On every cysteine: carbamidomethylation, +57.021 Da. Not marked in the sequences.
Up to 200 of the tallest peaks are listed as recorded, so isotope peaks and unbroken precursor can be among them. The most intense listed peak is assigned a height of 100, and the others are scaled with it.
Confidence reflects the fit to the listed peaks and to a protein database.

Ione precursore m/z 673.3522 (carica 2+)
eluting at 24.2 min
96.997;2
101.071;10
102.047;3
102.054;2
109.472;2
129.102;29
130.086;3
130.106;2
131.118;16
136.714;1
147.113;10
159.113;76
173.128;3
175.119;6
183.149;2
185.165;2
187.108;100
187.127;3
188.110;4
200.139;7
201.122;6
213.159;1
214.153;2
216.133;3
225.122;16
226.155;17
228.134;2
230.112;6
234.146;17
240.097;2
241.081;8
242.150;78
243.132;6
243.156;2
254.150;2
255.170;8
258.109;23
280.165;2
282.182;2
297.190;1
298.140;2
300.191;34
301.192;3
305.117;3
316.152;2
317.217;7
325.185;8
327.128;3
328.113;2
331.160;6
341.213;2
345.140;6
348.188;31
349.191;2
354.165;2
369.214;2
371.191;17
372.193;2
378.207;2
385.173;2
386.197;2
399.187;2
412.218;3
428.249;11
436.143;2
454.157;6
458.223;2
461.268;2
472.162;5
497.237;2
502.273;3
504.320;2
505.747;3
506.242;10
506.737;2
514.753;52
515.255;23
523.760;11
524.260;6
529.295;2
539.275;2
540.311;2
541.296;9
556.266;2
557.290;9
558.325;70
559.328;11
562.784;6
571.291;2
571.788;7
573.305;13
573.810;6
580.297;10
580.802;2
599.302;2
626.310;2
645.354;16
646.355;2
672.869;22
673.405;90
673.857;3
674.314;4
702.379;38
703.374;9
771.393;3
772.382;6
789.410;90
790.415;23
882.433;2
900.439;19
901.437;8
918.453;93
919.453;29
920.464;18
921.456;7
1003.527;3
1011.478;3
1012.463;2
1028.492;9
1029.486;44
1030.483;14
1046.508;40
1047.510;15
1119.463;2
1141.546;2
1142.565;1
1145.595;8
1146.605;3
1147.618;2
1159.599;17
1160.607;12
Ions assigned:
mz,ion
187.108,b2
918.453,y9
789.410,y8
242.150,internal IQ
159.113,a2
558.325,y5
514.753,y10-18^2
1029.486,y10-17
1046.508,y10
702.379,y7
300.191,b3
348.188,y3
129.102,y1-18
919.453,y9 M+1
790.415,y8 M+1
515.255,y10-18^2 M+1
258.109,internal QE
900.439,y9-18
920.464,y9 M+2
371.191,internal IQE
1159.599,y11
234.146,y2
645.354,y6
1047.510,y10 M+1
1030.483,y10-17 M+1
1160.607,y11 M+1
559.328,y5 M+1
523.760,y10^2
428.249,b4
147.113,y1
101.071,imm(Q)
580.297,y11^2
557.290,b5
1028.492,y10-18
541.296,y5-17
325.185,internal PLN
901.437,y9-18 M+1
571.788,y11-17^2
200.139,internal LN-28
331.160,y3-17
230.112,internal QE-28
524.260,y10^2 M+1
772.382,y8-17
345.140,internal QES
188.110,b2 M+1
327.128,internal QES-18
130.086,y1-17
412.218,internal SPLN
771.393,y8-18
301.192,b3 M+1
216.133,y2-18
571.291,y11-18^2
580.802,y11^2 M+1
214.153,internal IQ-28
130.106,y1-18 M+1
386.197,y8-18^2
243.156,internal IQ M+1
539.275,b5-18
540.311,y5-18
282.182,b3-18
185.165,internal VI-28
529.295,a5
646.355,y6 M+1
102.054,imm(E)
458.223,internal IQES
349.191,y3 M+1
372.193,internal IQE M+1
461.268,y4
240.097,internal QE-18
228.134,internal LN
626.310,b6-18
1142.565,y11-17
213.159,internal VI
Possible identities:
1. SVIQESGSPLNSK (very strong)
Mods: none
Calculated monoisotopic mass: 1344.6885 Da
Precursor mass error: +1.0 ppm
Share of listed intensity explained: 78%
Backbone bonds with an ion: 11 of 12
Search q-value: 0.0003
From protein: Carboxylic ester hydrolase (PSYICH_LOCUS5101, A0A9P0GAY5)
Measured neutral mass: 1344.690 Da
Residues whose order the peaks leave open: S1-V2

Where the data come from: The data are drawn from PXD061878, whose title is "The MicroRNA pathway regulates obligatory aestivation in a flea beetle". Derived from Psylliodes chrysocephalus. Sample conditions: material: whole body, adult females (pool of 4). Digestion was done with trypsin. Recorded with HCD fragmentation (instrument: Q Exactive).